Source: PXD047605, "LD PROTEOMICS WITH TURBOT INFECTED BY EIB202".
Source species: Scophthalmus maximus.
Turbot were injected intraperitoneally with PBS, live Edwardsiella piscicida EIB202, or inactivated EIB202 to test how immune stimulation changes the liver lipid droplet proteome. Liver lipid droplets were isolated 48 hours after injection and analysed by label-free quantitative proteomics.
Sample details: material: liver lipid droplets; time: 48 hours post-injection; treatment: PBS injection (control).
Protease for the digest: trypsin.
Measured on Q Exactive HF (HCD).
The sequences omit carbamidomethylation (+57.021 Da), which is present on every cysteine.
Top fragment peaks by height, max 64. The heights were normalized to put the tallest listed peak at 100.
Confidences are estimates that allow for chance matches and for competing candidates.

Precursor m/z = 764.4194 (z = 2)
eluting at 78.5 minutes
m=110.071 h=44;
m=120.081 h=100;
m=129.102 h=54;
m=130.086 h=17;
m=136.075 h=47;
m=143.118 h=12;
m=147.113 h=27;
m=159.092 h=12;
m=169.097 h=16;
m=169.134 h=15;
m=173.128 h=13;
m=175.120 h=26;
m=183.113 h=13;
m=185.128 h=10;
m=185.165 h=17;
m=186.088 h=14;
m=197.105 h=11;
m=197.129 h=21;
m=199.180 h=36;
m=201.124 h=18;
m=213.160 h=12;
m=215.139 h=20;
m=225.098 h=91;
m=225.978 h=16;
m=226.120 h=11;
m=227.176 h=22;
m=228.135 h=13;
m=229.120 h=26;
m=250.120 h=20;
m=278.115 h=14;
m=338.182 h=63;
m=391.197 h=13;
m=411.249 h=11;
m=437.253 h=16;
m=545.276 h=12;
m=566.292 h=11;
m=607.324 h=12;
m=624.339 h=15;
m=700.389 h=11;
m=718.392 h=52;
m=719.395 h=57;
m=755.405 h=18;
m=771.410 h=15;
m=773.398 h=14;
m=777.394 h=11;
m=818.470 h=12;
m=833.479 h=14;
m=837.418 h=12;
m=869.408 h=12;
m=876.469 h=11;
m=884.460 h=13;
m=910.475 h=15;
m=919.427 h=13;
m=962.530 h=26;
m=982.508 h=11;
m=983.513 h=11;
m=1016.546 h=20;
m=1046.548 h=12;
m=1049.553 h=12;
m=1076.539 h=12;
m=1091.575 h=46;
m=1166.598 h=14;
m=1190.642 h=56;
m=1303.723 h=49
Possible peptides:
#1 SHLVEELLSLMTR [0.90]
PTMs: none; Monoisotopic mass: 1526.8127 Da; Explained intensity: 33%; Bonds covered: 7 of 12; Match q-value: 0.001; Order not fixed by the main ion series: S1-H2, S9-T12
Ion assignments:
m=110.071 h=44 (immonium H);
m=120.081 h=100 (?);
m=129.102 h=54 (?);
m=130.086 h=17 (?);
m=136.075 h=47 (?);
m=143.118 h=12 (?);
m=147.113 h=27 (?);
m=159.092 h=12 (?);
m=169.097 h=16 (?);
m=169.134 h=15 (?);
m=173.128 h=13 (?);
m=175.120 h=26 (y1);
m=183.113 h=13 (?);
m=185.128 h=10 (?);
m=185.165 h=17 (?);
m=186.088 h=14 (?);
m=197.105 h=11 (a2);
m=197.129 h=21 (?);
m=199.180 h=36 (?);
m=201.124 h=18 (?);
m=213.160 h=12 (?);
m=215.139 h=20 (?);
m=225.098 h=91 (b2);
m=225.978 h=16 (?);
m=226.120 h=11 (?);
m=227.176 h=22 (?);
m=228.135 h=13 (?);
m=229.120 h=26 (?);
m=250.120 h=20 (?);
m=278.115 h=14 (?);
m=338.182 h=63 (b3);
m=391.197 h=13 (?);
m=411.249 h=11 (?);
m=437.253 h=16 (b4);
m=545.276 h=12 (?);
m=566.292 h=11 (b5);
m=607.324 h=12 (y5);
m=624.339 h=15 (?);
m=700.389 h=11 (?);
m=718.392 h=52 (?);
m=719.395 h=57 (?);
m=755.405 h=18 (parent-H2O++);
m=771.410 h=15 (?);
m=773.398 h=14 (?);
m=777.394 h=11 (?);
m=818.470 h=12 (?);
m=833.479 h=14 (y7);
m=837.418 h=12 (?);
m=869.408 h=12 (?);
m=876.469 h=11 (?);
m=884.460 h=13 (?);
m=910.475 h=15 (?);
m=919.427 h=13 (?);
m=962.530 h=26 (y8);
m=982.508 h=11 (?);
m=983.513 h=11 (?);
m=1016.546 h=20 (?);
m=1046.548 h=12 (?);
m=1049.553 h=12 (?);
m=1076.539 h=12 (?);
m=1091.575 h=46 (y9);
m=1166.598 h=14 (?);
m=1190.642 h=56 (y10);
m=1303.723 h=49 (y11)